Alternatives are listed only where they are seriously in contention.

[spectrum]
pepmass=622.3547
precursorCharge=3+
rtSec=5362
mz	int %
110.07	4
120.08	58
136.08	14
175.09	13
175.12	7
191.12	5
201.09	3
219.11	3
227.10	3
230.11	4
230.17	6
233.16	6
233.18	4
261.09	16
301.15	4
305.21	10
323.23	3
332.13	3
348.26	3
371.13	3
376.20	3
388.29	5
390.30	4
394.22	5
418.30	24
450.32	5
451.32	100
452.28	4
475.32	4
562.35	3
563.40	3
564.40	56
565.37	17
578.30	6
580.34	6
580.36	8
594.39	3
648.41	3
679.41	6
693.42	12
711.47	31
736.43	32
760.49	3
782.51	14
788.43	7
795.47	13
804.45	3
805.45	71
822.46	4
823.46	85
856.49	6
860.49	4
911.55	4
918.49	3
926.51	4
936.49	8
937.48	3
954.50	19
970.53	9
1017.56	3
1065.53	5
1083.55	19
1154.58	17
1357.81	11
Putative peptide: (tmtpro)-LFNGSMEAFIK(tmtpro)
Certainty: secure, 99%
Other contenders: nothing close
Matched intensity: 76%
Cleavages seen: 10 of 10
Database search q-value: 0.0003
Source protein: SLIT-ROBO Rho GTPase-activating protein 3 (Srgap3, F1M5M9)
Protein's organism: Rattus norvegicus
Measured neutral mass: 1864.042 Da
Residues the ladder does not order: none
Peaks accounted for: {"immonium F": 120.08, "int AF-CO": 191.12, "int EA": 201.09, "int AF": 219.11, "int ME": 261.09, "whole tag": 305.21, "int MEA": 332.13, "a1": 390.30, "b1": 418.30, "y1": 451.32, "y2": 564.40, "b2": 565.37, "b3": 679.41, "y3": 711.47, "b4": 736.43, "y4": 782.51, "a5": 795.47, "b5-H2O": 805.45, "b5": 823.46, "y5": 911.55, "a6": 926.51, "b6-H2O": 936.49, "b6-NH3": 937.48, "b6": 954.50, "b7-H2O": 1065.53, "b7": 1083.55, "b8": 1154.58}

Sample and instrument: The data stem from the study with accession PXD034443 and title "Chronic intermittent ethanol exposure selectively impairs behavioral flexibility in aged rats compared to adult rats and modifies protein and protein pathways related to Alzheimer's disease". The sample comes from Rattus norvegicus. Conditions of this sample: material: hippocampus; time: aged (70 weeks old at start); tmt mix: ethanol gavage and water gavage rats; fraction: 18. Cleaved with trypsin. Data acquired on Q Exactive HF.